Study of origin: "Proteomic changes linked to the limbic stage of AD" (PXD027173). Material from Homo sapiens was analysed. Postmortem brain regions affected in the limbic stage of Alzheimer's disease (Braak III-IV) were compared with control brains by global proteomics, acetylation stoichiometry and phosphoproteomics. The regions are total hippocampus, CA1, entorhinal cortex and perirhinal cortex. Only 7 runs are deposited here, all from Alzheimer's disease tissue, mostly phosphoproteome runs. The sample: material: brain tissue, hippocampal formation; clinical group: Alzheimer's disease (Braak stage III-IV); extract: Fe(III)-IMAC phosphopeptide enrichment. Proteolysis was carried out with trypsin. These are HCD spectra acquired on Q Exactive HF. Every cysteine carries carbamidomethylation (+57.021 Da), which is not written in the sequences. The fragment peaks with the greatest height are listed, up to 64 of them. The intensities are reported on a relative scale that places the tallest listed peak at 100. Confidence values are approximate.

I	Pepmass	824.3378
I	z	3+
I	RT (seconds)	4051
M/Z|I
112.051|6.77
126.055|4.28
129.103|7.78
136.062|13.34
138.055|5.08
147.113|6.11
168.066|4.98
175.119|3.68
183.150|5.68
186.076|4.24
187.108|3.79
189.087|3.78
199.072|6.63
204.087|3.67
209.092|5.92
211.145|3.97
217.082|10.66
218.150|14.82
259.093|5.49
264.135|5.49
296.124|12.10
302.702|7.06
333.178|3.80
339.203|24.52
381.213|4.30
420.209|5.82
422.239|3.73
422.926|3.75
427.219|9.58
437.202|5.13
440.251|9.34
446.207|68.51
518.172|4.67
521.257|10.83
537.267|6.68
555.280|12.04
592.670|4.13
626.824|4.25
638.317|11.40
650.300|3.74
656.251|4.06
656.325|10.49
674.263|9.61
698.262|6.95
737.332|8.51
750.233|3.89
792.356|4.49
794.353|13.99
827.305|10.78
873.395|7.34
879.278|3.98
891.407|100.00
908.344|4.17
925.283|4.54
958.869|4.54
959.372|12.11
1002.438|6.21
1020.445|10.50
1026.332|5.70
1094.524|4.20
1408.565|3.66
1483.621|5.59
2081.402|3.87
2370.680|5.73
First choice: ESPLQTPT(+79.97)EDGSEEPGSETSDAK
Confidence: tentative
Other candidates: ESPLQTPTEDGS(+79.97)EEPGSETSDAK - tentative
Positional isomers that this scan does not fully resolve.
Assigned peaks, taking the likeliest candidate:
147.113	y1
218.150	y2
333.178	y3
420.209	y4
521.257	y5
650.300	y6
737.332	y7
794.353	y8
891.407	y9
446.207	y9(2+)
1020.445	y10
1408.565	y14
908.344	y17(2+)
958.869	y18(2+)
217.082	b2
427.219	b4
555.280	b5
656.325	b6
129.103	y1-H2O
873.395	y9-H2O
437.202	y9-H2O(2+)
1002.438	y10-H2O
199.072	b2-H2O
296.124	b3-H2O
537.267	b5-H2O
638.317	b6-H2O
189.087	a2
183.150	int PL-CO
211.145	int PL
259.093	int EE
339.203	int PLQ
440.251	int PLQT